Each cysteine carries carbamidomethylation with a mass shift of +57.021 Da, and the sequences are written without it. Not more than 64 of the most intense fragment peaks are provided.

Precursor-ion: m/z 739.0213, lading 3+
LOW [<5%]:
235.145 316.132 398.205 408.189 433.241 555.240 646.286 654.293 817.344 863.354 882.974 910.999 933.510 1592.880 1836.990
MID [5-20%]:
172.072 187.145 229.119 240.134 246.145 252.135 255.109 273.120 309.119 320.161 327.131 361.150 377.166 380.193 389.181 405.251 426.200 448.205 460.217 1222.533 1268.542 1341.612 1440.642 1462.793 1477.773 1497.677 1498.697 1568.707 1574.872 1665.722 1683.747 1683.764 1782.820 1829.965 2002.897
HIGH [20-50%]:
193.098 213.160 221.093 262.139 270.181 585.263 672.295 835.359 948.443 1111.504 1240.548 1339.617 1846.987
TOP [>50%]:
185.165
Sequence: LVGYVS[+27.9949]AGTVEYLYSHADDK
Confidence: 85%
Competing matches: anything else [15%]
Mods: formylation on S6
Monoisotopic mass: 2214.0481 Da
Precursor error: -2.7 ppm
Matched intensity: 68%
Bond coverage: 15 of 19
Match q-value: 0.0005
Species: Sordaria macrospora
Residues the ladder does not order: L1-V2, S6-A7, G8-T9, D19-K20
Ion assignments: 185.165: a2, 1240.548: y10, 835.359: y7, 213.160: b2, 1111.504: y9, 672.295: y6, 193.098: internal-GY-CO, 948.443: y8, 221.093: internal-GY, 262.139: y2, 585.263: y5, 270.181: b3, 1339.617: y11, 320.161: internal-VGY, 448.205: y4, 405.251: a4, 1782.820: y16, 1222.533: y10-H2O, 2002.897: y18, 1683.747: y15, 1497.677: y13, 377.166: y3, 229.119: internal-VE, 433.241: b4, 817.344: y7-H2O

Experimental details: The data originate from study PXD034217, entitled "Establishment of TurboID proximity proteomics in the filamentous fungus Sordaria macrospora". The specimen is from Sordaria macrospora. The study establishes TurboID-based proximity labeling (BioID) in the filamentous fungus Sordaria macrospora, using the STRIPAK complex interactor SCI1 as bait. Four biological replicates of a deletion strain complemented with SCI1-TurboID and four of a control strain expressing free TurboID were biotin-boosted, and biotinylated proteins were affinity-enriched and quantified label-free. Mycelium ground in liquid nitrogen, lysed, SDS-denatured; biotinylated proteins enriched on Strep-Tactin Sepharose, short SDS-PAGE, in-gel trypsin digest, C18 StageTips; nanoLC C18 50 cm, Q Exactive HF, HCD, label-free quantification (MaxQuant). Experimental condition: material: mycelium; medium: Sordaria Westergaard's medium with 50 nM biotin and 40 mg/L arginine; time: 4 days growth; treatment: biotin boost 10 µM, 30 min; extract: biotin affinity purification (Strep-Tactin). Digestion protease: trypsin. The instrument in this experiment was Q Exactive HF. Processing: isotope clusters collapsed and converted to charge 1; other peaks left as measured.